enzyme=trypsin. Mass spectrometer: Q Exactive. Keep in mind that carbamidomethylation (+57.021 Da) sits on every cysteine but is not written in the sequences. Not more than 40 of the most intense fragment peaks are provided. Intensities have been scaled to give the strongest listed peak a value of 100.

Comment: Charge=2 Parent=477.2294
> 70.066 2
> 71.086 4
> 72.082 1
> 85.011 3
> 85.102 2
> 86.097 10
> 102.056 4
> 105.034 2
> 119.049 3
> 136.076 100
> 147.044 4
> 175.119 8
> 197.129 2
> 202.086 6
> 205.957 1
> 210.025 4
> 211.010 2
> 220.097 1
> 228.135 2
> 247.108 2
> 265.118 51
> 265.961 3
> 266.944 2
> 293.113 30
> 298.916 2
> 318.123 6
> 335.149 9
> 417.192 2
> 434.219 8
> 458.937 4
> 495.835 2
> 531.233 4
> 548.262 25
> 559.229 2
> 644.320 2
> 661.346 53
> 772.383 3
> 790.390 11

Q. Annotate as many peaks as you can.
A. 175.119: y1; 335.149: y2; 434.219: y3; 548.262: y4; 661.346: y5; 790.390: y6; 293.113: b2; 318.123: y2-NH3; 417.192: y3-NH3; 531.233: y4-NH3; 644.320: y5-NH3; 772.383: y6-H2O; 265.118: a2; 228.135: internal LN; 72.082: immonium V; 86.097: immonium L/I; 102.056: immonium E; 136.076: immonium Y

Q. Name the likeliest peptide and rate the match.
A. YELNVCR
Match probability: 99%
Other possibilities: nothing close

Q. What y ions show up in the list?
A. y1, y2, y3, y4, y5 and y6.

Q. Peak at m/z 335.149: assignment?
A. The peak at m/z 335.149 is y2: the last 2 residues (CR), charge 1+.